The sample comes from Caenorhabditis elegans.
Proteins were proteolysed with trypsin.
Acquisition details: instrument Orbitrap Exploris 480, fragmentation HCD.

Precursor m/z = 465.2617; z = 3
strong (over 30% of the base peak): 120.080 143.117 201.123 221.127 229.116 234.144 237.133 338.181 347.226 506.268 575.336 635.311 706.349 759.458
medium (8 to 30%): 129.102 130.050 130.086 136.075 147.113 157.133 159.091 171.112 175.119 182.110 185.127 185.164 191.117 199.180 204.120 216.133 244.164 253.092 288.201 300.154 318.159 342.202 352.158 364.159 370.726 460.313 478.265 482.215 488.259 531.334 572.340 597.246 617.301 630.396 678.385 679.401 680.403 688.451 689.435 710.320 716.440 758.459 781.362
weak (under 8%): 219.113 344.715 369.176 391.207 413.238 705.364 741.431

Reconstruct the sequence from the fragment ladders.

Precursor neutral mass is 1392.763 Da (m/z 465.2617, charge state 3+).

From the C-terminus, the y series, with water plus one proton (19.018) as its origin:
y1 147.113: +128.095 = K
y2 234.144: +87.031 = S
y3 347.226: +113.082 = L/I
y4 460.313: +113.087 = L/I
y5 575.336: +115.023 = D
y7 759.458: +184.122 = possibly A + L/I
Difference between MH+ and the last y ion: 634.31 = residues not identified by this step

From the N-terminus, the b series, with one proton (1.007) as its origin:
b2 237.133: +236.126 = possibly H + V
b3 338.181: +101.048 = T
b5 506.268: +168.087 = possibly A + P
b6 635.311: +129.043 = E
b7 706.349: +71.038 = A

Across the two ladders, b 706.349 to the complement of y 575.336: 113.09 = L/I

Result: (236.126 Da)T(168.087 Da)EALDLLSK, incomplete where a mass is shown. L is written for L/I.

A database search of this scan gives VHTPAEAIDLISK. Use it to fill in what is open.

236.126 Da is VH, whose residues add up to 236.127.
168.087 Da is PA, whose residues add up to 168.090.
The peptide's calculated mass is 1392.761 Da.

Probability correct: 99%
Assigned peaks: 129.10 (y1-H2O); 130.09 (y1-NH3); 147.11 (y1); 157.13 (int AI-CO); 185.13 (int AI); 201.12 (int IS); 216.13 (y2-H2O); 229.12 (int ID); 234.14 (y2); 237.13 (b2); 300.15 (int AID); 318.16 (b6^2); 338.18 (b3); 342.20 (int IDL); 344.72 (y6^2); 347.23 (y3); 369.18 (int PAEA); 413.24 (int AIDL); 460.31 (y4); 488.26 (b5-H2O); 506.27 (b5); 575.34 (y5); 617.30 (b6-H2O); 635.31 (b6); 706.35 (b7); 759.46 (y7)